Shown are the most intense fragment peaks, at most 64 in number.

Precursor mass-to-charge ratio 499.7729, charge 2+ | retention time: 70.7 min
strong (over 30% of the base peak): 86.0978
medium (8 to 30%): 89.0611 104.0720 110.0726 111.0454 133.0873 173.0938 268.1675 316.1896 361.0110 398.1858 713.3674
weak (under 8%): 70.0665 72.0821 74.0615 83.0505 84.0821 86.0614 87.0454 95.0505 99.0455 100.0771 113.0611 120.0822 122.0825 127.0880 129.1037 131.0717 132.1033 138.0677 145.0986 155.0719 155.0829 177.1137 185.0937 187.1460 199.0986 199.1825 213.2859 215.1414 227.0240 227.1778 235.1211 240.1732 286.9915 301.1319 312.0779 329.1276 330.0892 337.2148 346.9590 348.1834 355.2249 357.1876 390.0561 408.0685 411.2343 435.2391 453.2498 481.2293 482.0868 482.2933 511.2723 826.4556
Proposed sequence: ATIPYHPSL [99%]
Mods: none | Molecular formula: C47H71N11O13 | Precursor error: +8.0 ppm | Intensity explained: 59% | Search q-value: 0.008 | Species: Homo sapiens | Residues the ladder does not order: A1-T2, P4-Y5, P7-S8
Marked peaks: 132.1033 y1, 316.1896 y3, 453.2498 y4, 713.3674 y6, 357.1876 y6++, 826.4556 y7, 173.0938 b2, 435.2391 y4-H2O, 348.1834 y6-H2O++, 155.0829 b2-H2O, 268.1675 b3-H2O, 145.0986 a2, 185.0937 internal PS, 187.1460 internal TI-CO, 215.1414 internal TI, 235.1211 internal HP, 301.1319 internal YH, 398.1858 internal PYH, 511.2723 internal IPYH, 70.0665 imm. P, 74.0615 imm. T, 86.0978 imm. L/I, 110.0726 imm. H

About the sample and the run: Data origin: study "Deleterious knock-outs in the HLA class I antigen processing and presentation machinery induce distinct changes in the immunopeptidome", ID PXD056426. Sample organism: Homo sapiens. Experimental condition: strain: HAP1; material: cultured cells; extract: HLA class I immunopeptides (W6/32 immunoprecipitation). Digestion: none; peptides measured without protease treatment. Measured on Q Exactive HF (HCD).